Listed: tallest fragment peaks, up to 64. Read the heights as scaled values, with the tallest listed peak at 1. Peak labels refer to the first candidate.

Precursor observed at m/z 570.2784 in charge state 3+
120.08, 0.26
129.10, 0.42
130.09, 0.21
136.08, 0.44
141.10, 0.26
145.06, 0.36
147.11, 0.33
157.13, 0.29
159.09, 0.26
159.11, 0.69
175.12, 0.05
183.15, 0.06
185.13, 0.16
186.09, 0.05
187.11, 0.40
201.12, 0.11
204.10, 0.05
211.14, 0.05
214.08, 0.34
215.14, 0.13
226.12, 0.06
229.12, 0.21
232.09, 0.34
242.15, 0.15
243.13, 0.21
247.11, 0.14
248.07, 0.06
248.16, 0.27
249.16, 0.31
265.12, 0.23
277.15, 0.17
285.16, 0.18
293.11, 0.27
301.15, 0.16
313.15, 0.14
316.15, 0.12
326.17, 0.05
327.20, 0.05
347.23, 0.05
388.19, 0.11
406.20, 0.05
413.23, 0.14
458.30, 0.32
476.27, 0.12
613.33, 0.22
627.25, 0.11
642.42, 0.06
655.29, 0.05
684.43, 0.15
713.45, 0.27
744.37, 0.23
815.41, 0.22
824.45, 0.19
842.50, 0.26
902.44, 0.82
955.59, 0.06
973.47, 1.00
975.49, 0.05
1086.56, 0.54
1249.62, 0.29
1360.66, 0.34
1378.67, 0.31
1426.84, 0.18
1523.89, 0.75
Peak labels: {"147.11": "y1 +K", "248.16": "y2 +T", "347.23": "y3 +V", "476.27": "y4 +E", "613.33": "y5 +H", "744.37": "y6 +M", "815.41": "y7 +A", "902.44": "y8 +S", "973.47": "y9 +A", "1086.56": "y10 +L", "1249.62": "y11 +Y", "1378.67": "y12 +E", "145.06": "b2 +SG", "232.09": "b3 +S", "129.10": "y1-H2O", "130.09": "y1-NH3", "1360.66": "y12-H2O", "214.08": "b3-H2O", "313.15": "b4-H2O", "204.10": "a3", "157.13": "internal-LA-CO", "159.11": "internal-SV-CO", "185.13": "internal-LA", "187.11": "internal-SV", "201.12": "internal-VT", "229.12": "internal-VE", "249.16": "internal-YL-CO", "265.12": "internal-EY-CO", "277.15": "internal-YL", "293.11": "internal-EY", "316.15": "internal-SVE", "388.19": "internal-EYL-H2O", "406.20": "internal-EYL", "136.08": "imm(Y)"}
First choice: SGSVEYLASAMHEVTK
Confidence: almost certain, 99%
Close rivals: none close
Mods: none
Monoisotopic mass: 1707.8138 Da
Share of listed intensity explained: 68%
Termini: one end was not made by the enzyme

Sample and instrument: Sampled organism(s): Nematostella vectensis. enzyme=trypsin. Measured on Q Exactive. Multiply charged fragments may be listed at their singly charged m/z, since the data were charge-deconvoluted.